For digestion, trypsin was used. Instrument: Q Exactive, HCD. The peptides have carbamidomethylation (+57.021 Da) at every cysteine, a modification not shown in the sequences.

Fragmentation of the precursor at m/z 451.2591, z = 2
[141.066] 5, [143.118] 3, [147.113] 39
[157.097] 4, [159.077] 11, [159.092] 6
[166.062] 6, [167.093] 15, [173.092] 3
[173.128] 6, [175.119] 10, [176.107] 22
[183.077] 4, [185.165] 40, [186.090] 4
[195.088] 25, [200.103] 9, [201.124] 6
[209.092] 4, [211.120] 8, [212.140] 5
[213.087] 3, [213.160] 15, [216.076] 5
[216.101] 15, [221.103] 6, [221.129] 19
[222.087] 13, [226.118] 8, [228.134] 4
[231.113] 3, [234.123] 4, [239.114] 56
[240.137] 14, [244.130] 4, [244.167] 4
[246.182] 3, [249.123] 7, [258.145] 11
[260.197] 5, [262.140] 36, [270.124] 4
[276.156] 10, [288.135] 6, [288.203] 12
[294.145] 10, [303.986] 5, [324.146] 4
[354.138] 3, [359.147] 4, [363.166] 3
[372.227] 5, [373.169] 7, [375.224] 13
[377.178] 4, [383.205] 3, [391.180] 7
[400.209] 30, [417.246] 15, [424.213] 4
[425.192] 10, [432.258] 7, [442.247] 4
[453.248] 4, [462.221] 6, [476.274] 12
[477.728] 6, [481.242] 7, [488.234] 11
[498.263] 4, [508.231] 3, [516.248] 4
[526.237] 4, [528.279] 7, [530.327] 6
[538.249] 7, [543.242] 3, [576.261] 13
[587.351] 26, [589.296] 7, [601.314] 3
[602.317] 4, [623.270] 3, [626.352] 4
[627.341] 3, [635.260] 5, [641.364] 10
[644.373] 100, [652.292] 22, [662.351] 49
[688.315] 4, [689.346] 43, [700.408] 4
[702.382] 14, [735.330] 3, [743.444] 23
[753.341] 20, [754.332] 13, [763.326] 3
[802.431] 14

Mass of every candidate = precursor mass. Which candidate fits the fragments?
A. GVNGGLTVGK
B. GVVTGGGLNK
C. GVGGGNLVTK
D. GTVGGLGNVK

D

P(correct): 99%
Ion assignments:
141.066 → b2-H2O
147.113 → y1
159.077 → b2
228.134 → int GGL
240.137 → b3-H2O
246.182 → y2
258.145 → b3
372.227 → y8 2+
417.246 → y4
530.327 → y5
587.351 → y6
627.341 → y7-NH3
644.373 → y7
743.444 → y8
Probable co-eluting peptide: THWTLDK, 2+, precursor 450.73. Ions: b2 239.114, y2 262.140, y3 375.224, b3 425.192, y4 476.274, b4 526.237, y5 662.351